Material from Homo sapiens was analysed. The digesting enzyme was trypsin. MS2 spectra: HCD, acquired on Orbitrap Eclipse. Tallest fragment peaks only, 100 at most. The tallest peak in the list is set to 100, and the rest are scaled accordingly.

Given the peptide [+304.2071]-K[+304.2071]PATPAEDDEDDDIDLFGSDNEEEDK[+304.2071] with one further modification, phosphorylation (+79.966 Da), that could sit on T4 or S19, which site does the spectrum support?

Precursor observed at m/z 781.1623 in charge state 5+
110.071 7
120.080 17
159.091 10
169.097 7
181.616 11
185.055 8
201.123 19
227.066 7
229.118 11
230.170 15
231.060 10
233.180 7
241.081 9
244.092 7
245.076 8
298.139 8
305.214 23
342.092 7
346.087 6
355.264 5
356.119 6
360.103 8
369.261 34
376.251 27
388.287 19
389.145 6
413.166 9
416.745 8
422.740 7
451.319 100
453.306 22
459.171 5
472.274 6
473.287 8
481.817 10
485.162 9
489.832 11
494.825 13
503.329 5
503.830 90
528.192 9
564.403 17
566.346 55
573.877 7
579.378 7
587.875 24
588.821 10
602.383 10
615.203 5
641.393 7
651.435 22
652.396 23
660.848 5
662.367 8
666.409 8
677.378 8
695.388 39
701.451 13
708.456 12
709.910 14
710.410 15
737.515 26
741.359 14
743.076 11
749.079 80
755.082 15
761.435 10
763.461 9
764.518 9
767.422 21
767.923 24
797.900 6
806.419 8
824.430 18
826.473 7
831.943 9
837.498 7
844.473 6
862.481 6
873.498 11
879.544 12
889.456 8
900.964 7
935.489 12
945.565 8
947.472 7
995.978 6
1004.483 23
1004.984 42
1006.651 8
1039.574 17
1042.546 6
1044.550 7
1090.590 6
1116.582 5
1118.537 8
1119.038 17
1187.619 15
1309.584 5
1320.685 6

The modified site is S19, giving [+304.2071]-K[+304.2071]PATPAEDDEDDDIDLFGS[+79.9663]DNEEEDK[+304.2071]. A modification at S19 accounts for b4^2 at 503.830, b6^2 at 587.875 and b7^2 at 652.396, whereas one at T4 does not.

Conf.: 0.99
Peak assignments:
ion	m/z
Imm-F	120.080
internal-PAE	298.139
whole tag	305.214
internal-EDD-H2O	342.092
internal-DDD	346.087
internal-EDD	360.103
b1^2	369.261
internal-PAED	413.166
y1	451.319
b3^2	453.306
internal-DDDI	459.171
b4-H2O^2	494.825
b4^2	503.830
internal-PAEDD	528.192
y2	566.346
b6^2	587.875
b7^2	652.396
y3-H2O	677.378
y3	695.388
b8^2	709.910
b8^2 iso1	710.410
b1	737.515
b9^2	767.422
b9^2 iso1	767.923
y4-H2O	806.419
y4	824.430
b10^2	831.943
b11^2	889.456
b13-NH3^2	995.978
b13^2	1004.483
b13^2 iso1	1004.984
b4	1006.651
b15^2	1118.537
b15^2 iso1	1119.038